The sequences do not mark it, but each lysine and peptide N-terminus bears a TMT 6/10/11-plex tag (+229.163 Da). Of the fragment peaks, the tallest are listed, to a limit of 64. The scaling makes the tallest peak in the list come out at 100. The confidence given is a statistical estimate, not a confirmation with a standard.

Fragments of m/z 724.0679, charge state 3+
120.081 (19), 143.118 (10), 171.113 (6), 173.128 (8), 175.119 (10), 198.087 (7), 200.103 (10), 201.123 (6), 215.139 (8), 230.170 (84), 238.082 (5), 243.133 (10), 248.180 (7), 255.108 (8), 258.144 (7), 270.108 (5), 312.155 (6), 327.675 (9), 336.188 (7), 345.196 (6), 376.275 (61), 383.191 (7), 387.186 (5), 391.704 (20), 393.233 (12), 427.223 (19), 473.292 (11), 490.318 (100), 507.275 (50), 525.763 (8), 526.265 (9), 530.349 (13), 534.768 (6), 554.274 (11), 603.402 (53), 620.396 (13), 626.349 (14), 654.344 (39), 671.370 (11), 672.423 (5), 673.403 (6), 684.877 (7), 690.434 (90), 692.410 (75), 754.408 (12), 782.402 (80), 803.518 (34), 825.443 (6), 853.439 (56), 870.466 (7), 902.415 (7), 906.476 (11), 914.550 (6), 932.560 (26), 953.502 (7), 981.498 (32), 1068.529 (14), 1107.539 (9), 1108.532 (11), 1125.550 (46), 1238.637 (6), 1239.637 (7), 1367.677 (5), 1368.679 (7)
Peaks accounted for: y2 490.318; y4 690.434; cleaved tag 230.170; b4 782.402; y1 376.275; b5 853.439; y3 603.402; b2 507.275; b8 1125.550; b3 654.344; y5 803.518; b6 981.498; y6 932.560; imm. F 120.081; a3 626.349; b7 1068.529; a4 754.408; b1 393.233; y2-NH3 473.292; b8-NH3 1108.532; internal QA 200.103; internal GI-CO 143.118; internal IE 243.133; b8-H2O 1107.539; internal IE-CO 215.139; internal LS-CO 173.128; b9 iso1 1239.637; a6 953.502; b10 iso1 1368.679; internal SGI 258.144; internal LS 201.123; internal GI 171.113; a5 825.443; y6-H2O 914.550; b9 1238.637; y4-NH3 673.403; b10 1367.677; internal SGIE 387.186; y4-H2O 672.423
Matches:
- YNFQAQSGIELSLNK: secure
PTMs: only the fixed ones
Elemental formula: C92[13C]8H158N22[15N]2O29
Calculated monoisotopic mass: 2169.1836 Da
Mass error: -0.8 ppm
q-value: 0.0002
Measured neutral mass: 2169.182 Da
Stretches of unproven order: none

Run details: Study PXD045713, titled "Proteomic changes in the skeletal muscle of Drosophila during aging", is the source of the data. The origin of the sample is Drosophila melanogaster. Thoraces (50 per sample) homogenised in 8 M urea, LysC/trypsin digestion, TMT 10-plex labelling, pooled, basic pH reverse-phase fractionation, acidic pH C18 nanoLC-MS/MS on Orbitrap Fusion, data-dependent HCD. Recorded for this sample: run type: fraction series; strain: w1118; material: thorax (skeletal muscle), male; mixed conditions: age 1 week and 8 weeks; fraction: 1. Digestion protease: trypsin. How were the spectra acquired? On Orbitrap Fusion, using HCD.